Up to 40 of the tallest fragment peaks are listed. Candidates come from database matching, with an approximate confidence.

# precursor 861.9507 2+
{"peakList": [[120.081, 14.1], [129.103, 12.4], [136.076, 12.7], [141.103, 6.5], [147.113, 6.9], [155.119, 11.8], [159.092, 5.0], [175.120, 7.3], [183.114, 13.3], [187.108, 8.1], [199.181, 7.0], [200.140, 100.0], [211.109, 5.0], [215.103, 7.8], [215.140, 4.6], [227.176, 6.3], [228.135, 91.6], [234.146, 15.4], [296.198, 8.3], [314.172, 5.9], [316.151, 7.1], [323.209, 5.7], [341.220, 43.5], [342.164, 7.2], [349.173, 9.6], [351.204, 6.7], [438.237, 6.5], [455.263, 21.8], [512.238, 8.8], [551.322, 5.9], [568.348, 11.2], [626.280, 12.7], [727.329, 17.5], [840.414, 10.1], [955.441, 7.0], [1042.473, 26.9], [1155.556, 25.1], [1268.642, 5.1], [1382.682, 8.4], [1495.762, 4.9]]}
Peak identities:
147.113 → y1 +K
234.146 → y2 +S
349.173 → y3 +D
512.238 → y4 +Y
626.280 → y5 +N
727.329 → y6 +T
840.414 → y7 +I
955.441 → y8 +D
1042.473 → y9 +S
1155.556 → y10 +I
1268.642 → y11 +I
1382.682 → y12 +N
1495.762 → y13 +L
228.135 → b2 +NI
341.220 → b3 +L
455.263 → b4 +N
568.348 → b5 +I
129.103 → y1-H2O
211.109 → b2-NH3
323.209 → b3-H2O
438.237 → b4-NH3
551.322 → b5-NH3
200.140 → a2
199.181 → int. IL-CO
215.140 → int. IT
227.176 → int. IL
316.151 → int. ISD
136.076 → imm(Y)
Sequence: NILNIISDITNYDSK - near certain, 99%
Molecular formula: C75H123N19O27 | Calculated monoisotopic mass: 1721.8836 Da | Error: +1.9 ppm | Share of listed intensity explained: 83% | Backbone bonds with an ion: 13 of 14 | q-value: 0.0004 | Taxon: Plasmodium falciparum | Order taken from the database: N1-I2

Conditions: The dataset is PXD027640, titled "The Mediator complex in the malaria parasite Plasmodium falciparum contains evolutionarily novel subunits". Material from Plasmodium falciparum 3D7 was analysed. Sample conditions: strain: 3D7; genotype: PfMed31 HA-tagged; treatment: bait: PfMed31-HA. Protease used: trypsin. The mass spectrometer used for acquisition was Q Exactive.